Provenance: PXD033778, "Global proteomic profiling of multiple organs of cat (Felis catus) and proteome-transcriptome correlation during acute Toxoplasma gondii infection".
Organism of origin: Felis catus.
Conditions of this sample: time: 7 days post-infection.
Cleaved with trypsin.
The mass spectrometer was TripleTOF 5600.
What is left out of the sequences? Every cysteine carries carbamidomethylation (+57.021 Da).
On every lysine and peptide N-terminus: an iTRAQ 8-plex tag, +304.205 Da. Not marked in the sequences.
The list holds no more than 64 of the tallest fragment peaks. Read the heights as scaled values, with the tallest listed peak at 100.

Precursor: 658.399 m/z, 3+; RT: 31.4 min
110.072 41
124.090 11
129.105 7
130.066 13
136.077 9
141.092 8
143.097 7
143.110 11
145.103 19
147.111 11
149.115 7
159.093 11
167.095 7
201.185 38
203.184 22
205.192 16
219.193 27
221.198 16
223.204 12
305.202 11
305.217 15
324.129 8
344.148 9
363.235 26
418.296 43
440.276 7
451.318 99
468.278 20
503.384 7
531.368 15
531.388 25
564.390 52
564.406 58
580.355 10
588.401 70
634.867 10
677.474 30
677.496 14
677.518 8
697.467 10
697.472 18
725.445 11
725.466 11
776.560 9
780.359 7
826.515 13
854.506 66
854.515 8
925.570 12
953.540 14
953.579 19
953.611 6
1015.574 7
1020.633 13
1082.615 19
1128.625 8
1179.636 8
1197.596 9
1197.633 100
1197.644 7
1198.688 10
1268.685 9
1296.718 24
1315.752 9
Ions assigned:
451.318  y1 +K
564.406  y2 +I
677.496  y3 +I
776.560  y4 +V
1020.633  y6 +ED
418.296  b1 +L
531.388  b2 +L
588.401  b3 +G
725.466  b4 +H
363.235  b4^2+
854.506  b5 +E
953.579  b6 +V
1082.615  b7 +E
1197.644  b8 +D
1296.718  b9 +V
468.278  b6-H2O^2+
1179.636  b8-H2O
503.384  a2
697.472  a4
826.515  a5
344.148  internal VED
110.072  immonium H
Putative IDs:
1. LLGHEVEDVIIK	0.99
Calculated mass: 1972.1818 Da; Protein: Upf1 domain-containing protein (UPF1, A0ABI8AFG5); Precursor neutral mass: 1972.175 Da; Order not fixed by the main ion series: none